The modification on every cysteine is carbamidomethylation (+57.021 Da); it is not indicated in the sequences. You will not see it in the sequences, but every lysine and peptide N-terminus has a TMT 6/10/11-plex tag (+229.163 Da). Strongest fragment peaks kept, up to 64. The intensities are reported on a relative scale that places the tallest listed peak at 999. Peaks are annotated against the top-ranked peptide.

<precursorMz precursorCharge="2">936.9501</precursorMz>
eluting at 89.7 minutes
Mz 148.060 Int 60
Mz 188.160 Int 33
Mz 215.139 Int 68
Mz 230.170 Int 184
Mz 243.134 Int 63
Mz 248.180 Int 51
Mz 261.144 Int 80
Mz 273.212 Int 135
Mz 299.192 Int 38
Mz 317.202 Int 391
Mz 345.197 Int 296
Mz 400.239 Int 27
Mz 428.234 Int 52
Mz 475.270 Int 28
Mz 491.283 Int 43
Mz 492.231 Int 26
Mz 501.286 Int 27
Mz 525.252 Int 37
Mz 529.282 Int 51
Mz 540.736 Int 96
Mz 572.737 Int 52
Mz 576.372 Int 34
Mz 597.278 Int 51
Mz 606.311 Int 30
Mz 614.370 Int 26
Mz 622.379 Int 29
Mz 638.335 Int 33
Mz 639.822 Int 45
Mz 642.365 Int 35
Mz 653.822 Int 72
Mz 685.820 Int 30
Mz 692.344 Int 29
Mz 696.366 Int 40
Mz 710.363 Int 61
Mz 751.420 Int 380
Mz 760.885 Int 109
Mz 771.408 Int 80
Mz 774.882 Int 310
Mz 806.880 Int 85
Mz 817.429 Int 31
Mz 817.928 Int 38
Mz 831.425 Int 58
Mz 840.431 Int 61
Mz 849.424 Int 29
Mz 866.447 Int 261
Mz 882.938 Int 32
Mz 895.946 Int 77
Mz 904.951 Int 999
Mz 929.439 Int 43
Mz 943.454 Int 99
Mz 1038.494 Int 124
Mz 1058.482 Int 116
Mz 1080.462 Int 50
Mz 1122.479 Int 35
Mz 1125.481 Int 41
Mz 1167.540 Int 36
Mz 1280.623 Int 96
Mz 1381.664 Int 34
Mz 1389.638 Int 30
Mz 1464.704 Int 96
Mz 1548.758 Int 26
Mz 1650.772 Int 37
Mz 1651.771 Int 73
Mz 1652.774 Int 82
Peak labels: 148.060 -> y1, 261.144 -> y2, 525.252 -> y4, 638.335 -> y5, 751.420 -> y6, 866.447 -> y7, 1038.494 -> y9, 1167.540 -> y10, 1280.623 -> y11, 1381.664 -> y12, 345.197 -> b1, 492.231 -> b2, 1122.479 -> b8, 243.134 -> y2-H2O, 1464.704 -> y13-CH4SO, 428.234 -> b2-CH4SO, 529.282 -> b3-CH4SO, 642.365 -> b4-CH4SO, 771.408 -> b5-CH4SO, 943.454 -> b7-CH4SO, 1058.482 -> b8-CH4SO, 1548.758 -> b12-CH4SO, 317.202 -> a1, 904.951 -> prec-CH4SO^2, 491.283 -> int(LILE[Cation:Na]), 230.170 -> tag ion
Candidates:
1) DM[Oxidation]TLEGDDLILEIE and a sodium ion in place of a proton (+21.982 Da), position not fixed by the fragments (probable, 90%)
Measured neutral mass: 1871.886 Da

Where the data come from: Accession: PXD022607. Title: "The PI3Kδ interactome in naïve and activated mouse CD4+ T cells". Sample organism: Mus musculus. Digest: trypsin. Fragment spectra were generated by HCD and measured on Q Exactive Plus.